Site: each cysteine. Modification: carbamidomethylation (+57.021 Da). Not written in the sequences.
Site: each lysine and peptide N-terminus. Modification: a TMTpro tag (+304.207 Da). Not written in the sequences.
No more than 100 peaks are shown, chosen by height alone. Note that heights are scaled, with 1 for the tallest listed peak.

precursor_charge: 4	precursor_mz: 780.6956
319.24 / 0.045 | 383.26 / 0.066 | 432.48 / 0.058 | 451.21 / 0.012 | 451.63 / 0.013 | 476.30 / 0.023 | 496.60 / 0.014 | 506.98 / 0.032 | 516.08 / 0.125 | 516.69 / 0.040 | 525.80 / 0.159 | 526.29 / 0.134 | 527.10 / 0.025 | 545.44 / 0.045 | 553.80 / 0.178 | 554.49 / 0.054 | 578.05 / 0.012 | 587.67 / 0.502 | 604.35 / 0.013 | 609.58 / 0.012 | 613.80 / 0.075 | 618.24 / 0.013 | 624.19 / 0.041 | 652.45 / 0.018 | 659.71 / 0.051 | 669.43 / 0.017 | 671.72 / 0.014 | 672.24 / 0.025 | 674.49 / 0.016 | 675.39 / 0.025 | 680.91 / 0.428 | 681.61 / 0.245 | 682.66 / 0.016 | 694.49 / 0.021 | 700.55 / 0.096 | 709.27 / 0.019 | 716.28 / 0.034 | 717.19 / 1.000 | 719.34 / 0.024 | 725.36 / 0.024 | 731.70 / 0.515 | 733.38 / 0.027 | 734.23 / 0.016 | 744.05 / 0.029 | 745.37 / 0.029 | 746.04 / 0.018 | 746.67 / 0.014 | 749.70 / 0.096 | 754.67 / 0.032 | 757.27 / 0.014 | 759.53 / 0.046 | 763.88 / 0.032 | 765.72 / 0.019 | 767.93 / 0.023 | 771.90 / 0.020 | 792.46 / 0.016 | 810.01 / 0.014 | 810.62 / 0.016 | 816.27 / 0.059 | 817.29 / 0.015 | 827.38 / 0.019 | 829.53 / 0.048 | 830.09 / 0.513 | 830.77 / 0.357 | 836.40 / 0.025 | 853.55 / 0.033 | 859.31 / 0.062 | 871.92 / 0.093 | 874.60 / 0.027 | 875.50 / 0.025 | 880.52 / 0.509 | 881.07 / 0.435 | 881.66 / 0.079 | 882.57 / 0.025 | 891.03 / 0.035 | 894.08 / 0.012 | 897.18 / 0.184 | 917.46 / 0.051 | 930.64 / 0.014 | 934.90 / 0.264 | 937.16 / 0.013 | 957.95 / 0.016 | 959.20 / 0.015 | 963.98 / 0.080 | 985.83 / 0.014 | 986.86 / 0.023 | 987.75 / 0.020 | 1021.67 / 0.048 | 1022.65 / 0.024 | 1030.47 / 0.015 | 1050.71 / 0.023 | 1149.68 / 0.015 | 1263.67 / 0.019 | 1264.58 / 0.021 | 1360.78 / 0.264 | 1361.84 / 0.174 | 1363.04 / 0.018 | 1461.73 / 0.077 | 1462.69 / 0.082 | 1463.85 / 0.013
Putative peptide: DKVVPVADIITPNQFEAELLSGR - firm
Formula: C128[13C]14H233N31[15N]4O42 | Calculated monoisotopic mass: 3118.7523 Da | Share of listed intensity explained: 47% | Cleavages seen: 10 of 22 | Protein match: Pyridoxal kinase (Pdxk, Q8K183) | Residues: 138-160 | Protein's organism: Mus musculus | Observed mass: 3118.753 Da | Order not shown by the fragments: D1-V3, P5-D8, P12-Q14, A17-E18, S21-R23
Fragment assignments:
319.24,y_3
476.30,b_3 2+
525.80,b_4 2+
545.44,y_5
680.91,y_12 2+
717.19,b_8 2+
731.70,y_13 2+
745.37,y_7
830.09,b_10 2+
871.92,b_11-H2O 2+ or b_11-NH3 2+
874.60,y_8
880.52,b_11 2+
1021.67,y_9
1022.65,y_9 13C
1050.71,b_4
1360.78,y_12
1361.84,y_12 13C
1461.73,y_13
1462.69,y_13 13C

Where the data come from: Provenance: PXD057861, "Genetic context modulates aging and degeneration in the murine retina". Biological source: Mus musculus. Recorded for this sample: material: retina; mixed conditions: nine mouse strains at 4, 12 and 18 months, both sexes, plus pooled carrier channel. Enzymatic digestion was performed using trypsin. Data were collected with CID fragmentation on Orbitrap Eclipse. Expect fragment mass errors of up to 0.5 m/z.